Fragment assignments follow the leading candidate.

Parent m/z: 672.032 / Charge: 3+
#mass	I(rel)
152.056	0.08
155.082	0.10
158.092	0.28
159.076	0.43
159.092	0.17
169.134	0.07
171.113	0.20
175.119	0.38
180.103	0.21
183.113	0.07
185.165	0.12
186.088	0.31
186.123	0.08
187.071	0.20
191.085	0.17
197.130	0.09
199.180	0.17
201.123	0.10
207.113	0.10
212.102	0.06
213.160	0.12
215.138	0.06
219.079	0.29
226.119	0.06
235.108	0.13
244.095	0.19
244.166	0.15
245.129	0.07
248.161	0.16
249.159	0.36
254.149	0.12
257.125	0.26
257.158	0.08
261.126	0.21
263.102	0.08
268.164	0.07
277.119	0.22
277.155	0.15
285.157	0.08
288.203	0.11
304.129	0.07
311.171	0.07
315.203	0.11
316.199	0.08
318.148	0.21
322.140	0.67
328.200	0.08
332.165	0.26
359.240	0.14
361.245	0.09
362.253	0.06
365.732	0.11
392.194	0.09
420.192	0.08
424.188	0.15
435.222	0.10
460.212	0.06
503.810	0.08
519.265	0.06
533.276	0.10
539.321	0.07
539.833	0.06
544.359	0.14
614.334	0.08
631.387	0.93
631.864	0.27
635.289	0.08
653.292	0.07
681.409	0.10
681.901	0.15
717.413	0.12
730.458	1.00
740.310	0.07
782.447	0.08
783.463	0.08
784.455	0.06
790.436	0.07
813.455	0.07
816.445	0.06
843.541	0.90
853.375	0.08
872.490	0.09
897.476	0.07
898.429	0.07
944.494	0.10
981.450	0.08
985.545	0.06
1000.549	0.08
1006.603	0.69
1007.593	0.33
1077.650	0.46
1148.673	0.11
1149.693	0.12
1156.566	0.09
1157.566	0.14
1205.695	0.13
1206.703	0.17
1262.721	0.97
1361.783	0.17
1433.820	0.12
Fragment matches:
y1 +R 175.12
y2 +I 288.20
y3 +A 359.24
y4 +K[Carbamidomethyl] 544.36
y5 +S 631.39
y5^2 316.20
y6 +V 730.46
y6^2 365.73
y7 +L 843.54
y8 +Y 1006.60
y8^2 503.81
y9 +A 1077.65
y9^2 539.32
y10 +A 1148.67
y11 +G 1205.70
y12 +G 1262.72
y12^2 631.86
y13 +V 1361.78
y15^2 +M[Oxidation]A 790.44
b2 +SA 159.08
b3 +Y 322.14
b4 +L 435.22
b6 +M[Oxidation]A 653.29
y1-17 158.09
b3-18 304.13
b6-18 635.29
internal AV 171.11
internal LV-28 185.17
internal GGA 186.09
internal M[Oxidation]A-28 191.09
internal AY-28 207.11
internal LV 213.16
internal M[Oxidation]A 219.08
internal AY 235.11
internal YL-28 249.16
internal GGAA 257.13
internal LM[Oxidation] 261.13
internal YL 277.16
internal AVGG 285.16
internal M[Oxidation]AV 318.15
internal LM[Oxidation]A 332.17
internal YLM[Oxidation] 424.19
y11 iso1 1206.70
Hits:
1) SAYLM[Oxidation]AVGGAAYLVSK[Carbamidomethyl]AIR (strong, 90%)
Formula: C90H148N24O26S; Theoretical neutral mass: 2013.0717 Da; Share of listed intensity explained: 67%; Bonds covered: 16 of 18; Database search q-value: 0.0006; Neutral mass: 2013.074 Da; Order not shown by the fragments: S1-A2, M5-A6

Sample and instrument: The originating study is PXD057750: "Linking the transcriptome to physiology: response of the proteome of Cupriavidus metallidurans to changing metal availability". The sample material stems from Cupriavidus metallidurans CH34. Experimental condition: medium: Tris-buffered mineral salt medium with sodium gluconate. The protein sample was treated with trypsin for digestion. Fragmentation by HCD; spectra measured on Orbitrap Exploris 480.